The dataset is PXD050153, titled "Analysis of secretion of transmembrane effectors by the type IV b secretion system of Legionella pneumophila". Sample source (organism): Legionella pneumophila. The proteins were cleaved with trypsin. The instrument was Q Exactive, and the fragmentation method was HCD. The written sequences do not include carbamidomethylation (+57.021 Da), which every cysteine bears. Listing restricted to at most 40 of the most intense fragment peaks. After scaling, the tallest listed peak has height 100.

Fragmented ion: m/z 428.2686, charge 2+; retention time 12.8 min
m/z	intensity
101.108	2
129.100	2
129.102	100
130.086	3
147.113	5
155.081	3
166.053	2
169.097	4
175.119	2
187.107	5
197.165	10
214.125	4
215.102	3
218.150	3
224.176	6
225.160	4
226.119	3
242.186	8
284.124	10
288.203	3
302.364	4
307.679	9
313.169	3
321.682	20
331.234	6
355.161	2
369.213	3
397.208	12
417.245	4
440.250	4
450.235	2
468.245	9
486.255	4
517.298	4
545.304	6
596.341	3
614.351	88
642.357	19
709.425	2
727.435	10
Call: KLPGELAK
Match confidence: very strong
Modifications: none
Elemental formula: C39H70N10O11
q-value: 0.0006
Precursor neutral mass: 854.523 Da
Annotated peaks:
101.108	2	a1
129.100	2	unassigned
129.102	100	y1-H2O
130.086	3	y1-NH3
147.113	5	y1
155.081	3	unassigned
166.053	2	unassigned
169.097	4	unassigned
175.119	2	unassigned
187.107	5	unassigned
197.165	10	unassigned
214.125	4	unassigned
215.102	3	unassigned
218.150	3	y2
224.176	6	b2-H2O
225.160	4	b2-NH3
226.119	3	unassigned
242.186	8	b2
284.124	10	PGE internal
288.203	3	unassigned
302.364	4	unassigned
307.679	9	y6²⁺
313.169	3	unassigned
321.682	20	unassigned
331.234	6	y3
355.161	2	unassigned
369.213	3	unassigned
397.208	12	LPGE internal
417.245	4	unassigned
440.250	4	unassigned
450.235	2	unassigned
468.245	9	PGELA internal
486.255	4	unassigned
517.298	4	y5
545.304	6	unassigned
596.341	3	y6-H2O
614.351	88	y6
642.357	19	unassigned
709.425	2	b7
727.435	10	y7